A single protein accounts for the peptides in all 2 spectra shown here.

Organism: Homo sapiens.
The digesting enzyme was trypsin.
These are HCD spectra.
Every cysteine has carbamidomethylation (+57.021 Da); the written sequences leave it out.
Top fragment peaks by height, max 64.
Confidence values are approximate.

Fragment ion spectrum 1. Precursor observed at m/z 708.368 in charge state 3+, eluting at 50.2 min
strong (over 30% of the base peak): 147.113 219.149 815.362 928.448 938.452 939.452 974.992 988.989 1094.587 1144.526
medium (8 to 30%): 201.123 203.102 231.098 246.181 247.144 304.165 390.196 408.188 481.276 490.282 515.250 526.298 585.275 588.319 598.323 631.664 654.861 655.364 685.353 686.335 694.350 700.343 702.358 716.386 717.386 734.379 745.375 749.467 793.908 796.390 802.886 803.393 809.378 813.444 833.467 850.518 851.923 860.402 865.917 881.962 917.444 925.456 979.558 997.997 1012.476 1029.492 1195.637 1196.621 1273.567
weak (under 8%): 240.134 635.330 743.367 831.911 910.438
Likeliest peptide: TEQRNADLTDETSRLFVK [good]
Fragment assignments: 815.362 b7 | 939.452 b16^2 | 988.989 b17^2 | 1094.587 y9 | 147.113 y1 | 219.149 internal FV-28 | 928.448 b8 | 1144.526 b10 | 850.518 y7 | 979.558 y8 | 865.917 b15^2 | 1195.637 y10 | 809.378 b14^2 | 246.181 y2 | 702.358 precursor-18^3 | 631.664 y16^3 | 490.282 y8^2 | 408.188 b7^2 | 749.467 y6 | 700.343 b6 | 655.364 y11^2 isotope | 654.861 y11^2 | 515.250 b4 | 247.144 internal FV | 203.102 a2 | 231.098 b2 | 598.323 y10^2 | 1029.492 b9 | 1012.476 b9-17 | 1273.567 b11 | 481.276 y8-18^2 | 910.438 b8-18

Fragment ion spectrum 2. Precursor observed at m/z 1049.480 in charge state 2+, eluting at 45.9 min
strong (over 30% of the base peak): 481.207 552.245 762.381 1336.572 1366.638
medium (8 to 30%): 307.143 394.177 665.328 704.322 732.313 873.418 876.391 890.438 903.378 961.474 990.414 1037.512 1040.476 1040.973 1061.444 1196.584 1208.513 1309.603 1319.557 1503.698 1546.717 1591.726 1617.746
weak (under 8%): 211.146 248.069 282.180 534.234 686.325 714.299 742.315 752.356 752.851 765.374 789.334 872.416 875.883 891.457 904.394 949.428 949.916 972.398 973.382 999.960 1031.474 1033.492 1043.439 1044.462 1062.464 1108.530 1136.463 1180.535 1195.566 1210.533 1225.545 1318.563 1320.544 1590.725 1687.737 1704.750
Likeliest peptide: VTFCSHGNSAFQPIASSCK [firm]
Fragment assignments: 762.381 y7 | 1336.572 b12 | 552.245 y5 | 1366.638 y13 | 481.207 y4 | 1208.513 b11 | 1040.973 precursor-17^2 | 307.143 y2 | 394.177 y3 | 1546.717 b14 | 1061.444 b10 | 890.438 y8 | 732.313 b6 | 704.322 a6 | 903.378 b8 | 873.418 y8-17 | 1037.512 y9 | 1617.746 b15 | 1319.557 b12-17 | 1503.698 y14 | 1040.476 precursor-18^2 | 990.414 b9 | 665.328 y6 | 789.334 b7 | 1318.563 b12-18 | 1043.439 b10-18 | 1590.725 y15 | 752.851 y14^2 isotope | 1195.566 y11 | 949.428 y17^2 | 1687.737 b16-17 | 714.299 b6-18 | 972.398 b9-18 | 875.883 y16^2 | 973.382 b9-17 | 752.356 y14^2 | 534.234 y5-18 | 211.146 internal PI | 248.069 internal CS | 282.180 internal PIA

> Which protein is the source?
YEATS domain-containing protein 2 (YEATS2, Q9ULM3).

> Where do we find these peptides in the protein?
TEQRNADLTDETSRLFVK (190-207), VTFCSHGNSAFQPIASSCK (417-435).

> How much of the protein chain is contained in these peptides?
Coverage = 37/1422 residues = 3%.